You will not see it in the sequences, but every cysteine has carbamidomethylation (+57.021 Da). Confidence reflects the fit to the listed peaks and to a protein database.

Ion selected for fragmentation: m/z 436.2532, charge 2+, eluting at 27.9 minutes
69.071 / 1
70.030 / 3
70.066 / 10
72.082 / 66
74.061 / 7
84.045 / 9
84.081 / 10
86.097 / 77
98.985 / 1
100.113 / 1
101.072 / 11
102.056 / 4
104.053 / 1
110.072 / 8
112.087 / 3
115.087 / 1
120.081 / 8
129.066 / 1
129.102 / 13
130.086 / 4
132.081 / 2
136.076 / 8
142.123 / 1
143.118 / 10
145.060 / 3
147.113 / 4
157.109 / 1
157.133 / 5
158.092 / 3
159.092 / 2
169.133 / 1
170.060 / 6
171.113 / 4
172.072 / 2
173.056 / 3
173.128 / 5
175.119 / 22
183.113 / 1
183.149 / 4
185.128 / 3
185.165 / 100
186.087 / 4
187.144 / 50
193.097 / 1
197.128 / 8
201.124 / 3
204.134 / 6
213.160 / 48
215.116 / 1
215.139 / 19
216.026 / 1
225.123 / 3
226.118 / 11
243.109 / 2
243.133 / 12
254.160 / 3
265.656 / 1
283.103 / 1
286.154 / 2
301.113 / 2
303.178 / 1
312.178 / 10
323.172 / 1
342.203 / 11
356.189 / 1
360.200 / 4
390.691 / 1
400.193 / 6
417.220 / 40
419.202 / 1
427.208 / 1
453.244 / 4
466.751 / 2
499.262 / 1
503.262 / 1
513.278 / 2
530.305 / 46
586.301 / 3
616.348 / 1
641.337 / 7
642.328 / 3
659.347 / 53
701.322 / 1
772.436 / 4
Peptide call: VLELGGQR
P(correct): 0.99
Also possible: none
Mods: none; Elemental formula: C37H66N12O12; Theoretical neutral mass: 870.4923 Da; Cleavages seen: 7 of 7; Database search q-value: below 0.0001
Peak labels: 72.082 immonium V, 84.045 immonium E-18, 86.097 immonium L/I, 101.072 immonium Q, 102.056 immonium E, 112.087 immonium R-17, 143.118 internal LG-28, 157.109 y1-18, 158.092 y1-17, 171.113 internal LG, 175.119 y1, 185.165 a2, 186.087 internal GQ, 213.160 b2, 215.139 internal LE-28, 225.123 internal LE-18, 243.109 internal GGQ, 243.133 internal LE, 265.656 y5^2, 286.154 y2-17, 303.178 y2, 342.203 b3, 360.200 y3, 400.193 y4-17, 417.220 y4, 513.278 y5-17, 530.305 y5, 641.337 y6-18, 659.347 y6, 772.436 y7

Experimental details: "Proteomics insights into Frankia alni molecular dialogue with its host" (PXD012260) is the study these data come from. Origin (species): Frankia alni ACN14a. Recorded for this sample: strain: ACN14a. The digestion used trypsin. Run on Q Exactive.